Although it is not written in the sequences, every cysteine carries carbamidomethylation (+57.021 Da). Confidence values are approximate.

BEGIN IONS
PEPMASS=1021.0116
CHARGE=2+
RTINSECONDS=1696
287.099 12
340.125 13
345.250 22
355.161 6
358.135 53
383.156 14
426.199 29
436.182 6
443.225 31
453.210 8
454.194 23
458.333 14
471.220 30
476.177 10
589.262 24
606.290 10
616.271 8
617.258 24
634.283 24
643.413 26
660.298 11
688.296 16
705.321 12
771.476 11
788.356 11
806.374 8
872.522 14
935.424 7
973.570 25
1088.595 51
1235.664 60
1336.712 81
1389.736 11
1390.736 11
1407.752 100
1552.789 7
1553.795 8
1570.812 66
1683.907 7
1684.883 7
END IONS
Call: AGNDLYATFDTTQGQIVVK (0.99)
Molecular formula: C90H141N23O31; Backbone bonds with an ion: 12 of 18; Protein match: Peptidyl-prolyl cis-trans isomerase (MXAN_3764, Q1D5X7); Measured neutral mass: 2040.009 Da; Residues the ladder does not order: A1-D4, G14-Q15, V17-K19
What each peak is:
* 345.25 = y3
* 458.33 = y4
* 643.41 = y6
* 771.48 = y7
* 872.52 = y8
* 973.57 = y9
* 1088.60 = y10
* 1235.66 = y11
* 1336.71 = y12
* 1407.75 = y13
* 1570.81 = y14
* 1683.91 = y15
* 358.14 = b4
* 471.22 = b5
* 634.28 = b6
* 705.32 = b7
* 806.37 = b8
* 1389.74 = y13-H2O
* 1552.79 = y14-H2O
* 1553.80 = y14-NH3
* 340.13 = b4-H2O
* 453.21 = b5-H2O
* 454.19 = b5-NH3
* 616.27 = b6-H2O
* 617.26 = b6-NH3
* 688.30 = b7-NH3
* 788.36 = b8-H2O
* 935.42 = b9-H2O
* 443.23 = a5
* 606.29 = a6
* 287.10 = GND internal
* 1390.74 = y13-H2O 13C

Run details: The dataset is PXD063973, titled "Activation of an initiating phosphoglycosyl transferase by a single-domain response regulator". The sample comes from Myxococcus xanthus DK 1622. The peptides come from proteins digested with trypsin. Acquired on Orbitrap Exploris 480 with HCD.